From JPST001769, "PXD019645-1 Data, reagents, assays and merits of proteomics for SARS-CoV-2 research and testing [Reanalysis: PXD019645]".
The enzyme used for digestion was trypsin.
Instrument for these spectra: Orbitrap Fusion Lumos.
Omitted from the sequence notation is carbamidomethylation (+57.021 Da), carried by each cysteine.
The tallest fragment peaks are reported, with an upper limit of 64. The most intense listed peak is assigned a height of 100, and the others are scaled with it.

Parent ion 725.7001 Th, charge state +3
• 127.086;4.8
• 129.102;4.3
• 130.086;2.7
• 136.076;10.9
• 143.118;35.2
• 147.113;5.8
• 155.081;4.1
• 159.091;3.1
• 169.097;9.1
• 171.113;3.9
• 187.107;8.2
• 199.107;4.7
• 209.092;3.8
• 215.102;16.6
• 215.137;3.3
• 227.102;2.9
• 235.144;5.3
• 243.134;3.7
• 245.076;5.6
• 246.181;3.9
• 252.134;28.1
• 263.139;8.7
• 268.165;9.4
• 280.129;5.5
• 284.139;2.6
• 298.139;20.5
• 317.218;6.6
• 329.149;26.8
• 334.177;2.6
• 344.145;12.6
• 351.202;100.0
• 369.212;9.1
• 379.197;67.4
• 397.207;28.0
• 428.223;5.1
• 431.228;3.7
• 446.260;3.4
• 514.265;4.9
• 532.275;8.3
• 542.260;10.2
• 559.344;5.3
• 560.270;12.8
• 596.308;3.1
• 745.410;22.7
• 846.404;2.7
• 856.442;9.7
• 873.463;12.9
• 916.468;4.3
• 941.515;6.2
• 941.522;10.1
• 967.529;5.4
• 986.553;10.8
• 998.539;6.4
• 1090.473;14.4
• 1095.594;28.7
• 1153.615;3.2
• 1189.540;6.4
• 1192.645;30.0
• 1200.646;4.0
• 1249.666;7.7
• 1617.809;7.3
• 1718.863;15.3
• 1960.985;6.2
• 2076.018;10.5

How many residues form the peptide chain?
Peptide length = 19 residues.

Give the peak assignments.
147.113 = y1 +K, 246.181 = y2 +V, 317.218 = y3 +A, 446.260 = y4 +E, 559.344 = y5 +L, 745.410 = y7 +GE, 873.463 = y8 +Q, 986.553 = y9 +L, 1200.646 = y11 +DV, 1617.809 = y14 +CEK, 1718.863 = y15 +T, 916.468 = y16++ +L, 1960.985 = y17 +E, 2076.018 = y18 +D, 215.102 = b2 +VD, 344.145 = b3 +E, 1090.473 = b9, 1189.540 = b10 +V, 129.102 = y1-H2O, 130.086 = y1-NH3, 856.442 = y8-NH3, 187.107 = a2

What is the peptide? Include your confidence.
  VDELTCEKDVLQGELEAVK - very strong

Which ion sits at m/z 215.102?
The peak at m/z 215.102 comes from b2, that is, the first 2 residues (VD), charge 1+.

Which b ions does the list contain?
b2, b3, b9 and b10.

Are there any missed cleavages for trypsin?
missed=1; after K8.